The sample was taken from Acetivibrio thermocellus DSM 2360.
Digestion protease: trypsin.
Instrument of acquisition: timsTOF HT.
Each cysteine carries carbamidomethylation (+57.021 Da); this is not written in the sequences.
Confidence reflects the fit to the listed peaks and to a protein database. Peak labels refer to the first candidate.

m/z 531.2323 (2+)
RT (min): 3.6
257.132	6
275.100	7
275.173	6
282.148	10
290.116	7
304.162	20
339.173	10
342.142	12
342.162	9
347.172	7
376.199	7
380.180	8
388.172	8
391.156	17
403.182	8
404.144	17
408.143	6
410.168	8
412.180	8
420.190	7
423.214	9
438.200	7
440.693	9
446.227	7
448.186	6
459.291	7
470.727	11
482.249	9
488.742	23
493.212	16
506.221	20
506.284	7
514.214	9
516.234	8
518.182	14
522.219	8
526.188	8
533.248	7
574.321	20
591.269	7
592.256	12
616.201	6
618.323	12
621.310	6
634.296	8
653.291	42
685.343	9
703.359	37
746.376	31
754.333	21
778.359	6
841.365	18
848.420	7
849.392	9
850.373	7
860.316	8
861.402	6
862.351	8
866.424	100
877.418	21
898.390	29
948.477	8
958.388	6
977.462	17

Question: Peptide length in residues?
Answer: Number of residues: 9.

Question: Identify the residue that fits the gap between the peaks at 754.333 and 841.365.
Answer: Gap of 87.032 observed, consistent with residue mass 87.032 for serine (S).

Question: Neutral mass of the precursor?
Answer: With 1.00728 as the proton mass, (m/z − 1.00728) × 2 = 1060.450 Da.

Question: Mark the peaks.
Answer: 290.116 b3-H2O, 304.162 y2, 391.156 b4-H2O, 412.180 y7-H2O 2+, 440.693 y8-H2O 2+, 506.221 y4, 522.219 parent-H2O 2+, 653.291 y5, 754.333 y6, 841.365 y7, 898.390 y8

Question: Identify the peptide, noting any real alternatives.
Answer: {"YGSTFSDER": 0.99}